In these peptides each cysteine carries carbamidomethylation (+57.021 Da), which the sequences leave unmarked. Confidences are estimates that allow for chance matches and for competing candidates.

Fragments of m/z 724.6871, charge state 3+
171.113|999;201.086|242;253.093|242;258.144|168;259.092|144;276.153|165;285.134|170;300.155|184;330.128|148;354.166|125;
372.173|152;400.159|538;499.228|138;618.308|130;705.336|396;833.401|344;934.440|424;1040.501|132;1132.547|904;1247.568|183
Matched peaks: 171.113 [b2]; 1132.547 [y11]; 400.159 [internal FHD]; 934.440 [y9]; 705.336 [y6]; 833.401 [y8]; 253.093 [internal HD]; 201.086 [internal AE]; 300.155 [b3]; 1247.568 [y12]; 285.134 [internal FH]; 258.144 [y2-H2O]; 276.153 [y2]; 372.173 [internal EEI]; 330.128 [internal AEE]; 259.092 [internal EE]; 499.228 [internal VFHD]; 1040.501 [b9]; 618.308 [y5]; 354.166 [internal EEI-H2O]
Sequence: VAEEIVFHDPTTGASNDIEK
Est. probability: 90%
Formula: C94H146N24O35
Matched intensity: 100%
Backbone bonds with an ion: 9 of 19
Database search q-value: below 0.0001
Order taken from the database: V1-A2, E4-H8, P10-T11, G13-A14, N16-I18, E19-K20

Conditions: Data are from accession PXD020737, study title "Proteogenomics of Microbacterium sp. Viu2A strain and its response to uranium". Sample species: Microbacterium sp. Recorded for this sample: strain: Viu2A. Digestion of the proteins employed trypsin. Instrument: Q Exactive HF.